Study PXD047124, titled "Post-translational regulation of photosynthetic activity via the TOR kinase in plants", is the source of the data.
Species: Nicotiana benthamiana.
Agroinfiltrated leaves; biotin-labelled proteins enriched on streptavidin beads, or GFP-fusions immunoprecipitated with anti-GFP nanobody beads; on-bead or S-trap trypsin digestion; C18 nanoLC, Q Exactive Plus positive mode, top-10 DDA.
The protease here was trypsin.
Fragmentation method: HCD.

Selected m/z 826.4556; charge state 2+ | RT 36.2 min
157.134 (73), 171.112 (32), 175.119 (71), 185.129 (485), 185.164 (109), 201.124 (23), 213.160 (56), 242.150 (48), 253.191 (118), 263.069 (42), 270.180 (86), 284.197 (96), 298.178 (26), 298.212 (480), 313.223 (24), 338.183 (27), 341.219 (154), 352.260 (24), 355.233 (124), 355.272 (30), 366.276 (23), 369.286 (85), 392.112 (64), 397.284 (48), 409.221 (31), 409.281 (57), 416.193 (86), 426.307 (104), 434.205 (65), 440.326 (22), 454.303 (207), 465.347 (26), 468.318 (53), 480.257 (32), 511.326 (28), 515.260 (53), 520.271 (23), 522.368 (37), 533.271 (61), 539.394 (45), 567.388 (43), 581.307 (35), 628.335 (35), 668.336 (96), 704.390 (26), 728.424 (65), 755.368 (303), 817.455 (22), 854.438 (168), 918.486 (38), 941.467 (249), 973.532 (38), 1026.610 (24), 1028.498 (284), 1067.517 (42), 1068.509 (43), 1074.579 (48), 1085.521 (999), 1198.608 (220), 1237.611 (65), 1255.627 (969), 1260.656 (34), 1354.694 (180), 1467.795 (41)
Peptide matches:
  IALVGLGSSVSSTAAYR: 99%
Mods: none
Elemental formula: C72H122N20O24
Calculated mass: 1650.8941 Da
Error: +1.6 ppm
Explained intensity: 81%
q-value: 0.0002
Order not shown by the fragments: I1-A2
Fragment annotation: 175.119: y1, 338.183: y2, 409.221: y3, 480.257: y4, 581.307: y5, 668.336: y6, 755.368: y7, 854.438: y8, 941.467: y9, 1028.498: y10, 1085.521: y11, 1198.608: y12, 1255.627: y13, 1354.694: y14, 1467.795: y15, 185.129: b2, 298.212: b3, 397.284: b4, 454.303: b5, 567.388: b6, 1067.517: y11-H2O, 1068.509: y11-NH3, 1237.611: y13-H2O, 157.134: a2, 369.286: a4, 426.307: a5, 539.394: a6, 817.455: parent-H2O(2+), 171.112: int. GL, 185.164: int. LV-CO, 213.160: int. LV, 270.180: int. LVG, 284.197: int. ALV, 341.219: int. ALVG